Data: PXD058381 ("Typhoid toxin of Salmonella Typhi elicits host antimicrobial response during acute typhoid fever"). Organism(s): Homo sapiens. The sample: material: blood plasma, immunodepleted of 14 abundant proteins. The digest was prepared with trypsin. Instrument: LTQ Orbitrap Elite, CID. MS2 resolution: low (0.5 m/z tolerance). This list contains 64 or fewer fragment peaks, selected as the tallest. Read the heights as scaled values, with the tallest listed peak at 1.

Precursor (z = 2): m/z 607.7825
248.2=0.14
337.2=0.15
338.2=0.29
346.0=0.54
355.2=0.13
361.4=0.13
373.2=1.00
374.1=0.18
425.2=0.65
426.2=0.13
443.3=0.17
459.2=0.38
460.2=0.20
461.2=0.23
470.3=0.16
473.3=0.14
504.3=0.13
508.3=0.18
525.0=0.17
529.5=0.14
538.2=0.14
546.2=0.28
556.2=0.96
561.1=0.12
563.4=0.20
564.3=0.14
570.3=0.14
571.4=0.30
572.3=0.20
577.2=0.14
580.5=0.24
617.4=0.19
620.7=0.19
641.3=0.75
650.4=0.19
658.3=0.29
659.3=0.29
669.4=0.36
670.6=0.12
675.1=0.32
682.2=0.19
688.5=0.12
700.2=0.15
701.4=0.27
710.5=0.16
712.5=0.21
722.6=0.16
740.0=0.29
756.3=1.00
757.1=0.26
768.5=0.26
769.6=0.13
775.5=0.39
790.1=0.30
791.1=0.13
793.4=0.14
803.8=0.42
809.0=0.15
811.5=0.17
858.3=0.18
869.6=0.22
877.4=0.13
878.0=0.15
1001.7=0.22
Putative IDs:
  [Formyl]-EGMLSIMSYR, 90%
Mods: formylation on the N-terminus
Chemical formula: C51H83N13O17S2
Theoretical neutral mass: 1213.5471 Da
Mass error: +2.7 ppm
Bond coverage: 7 of 9
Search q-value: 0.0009
Taxon: Homo sapiens
Ion assignments:
338.2 → y2+
425.2 → y3+
556.2 → y4+
669.4 → y5+
756.3 → y6+
869.6 → y7+
529.5 → y9++
346.0 → b3+
459.2 → b4+
546.2 → b5+
659.3 → b6+
877.4 → b8+
538.2 → y4-H2O+
641.3 → b6-H2O+
426.2 → y3+ isotope
757.1 → y6+ isotope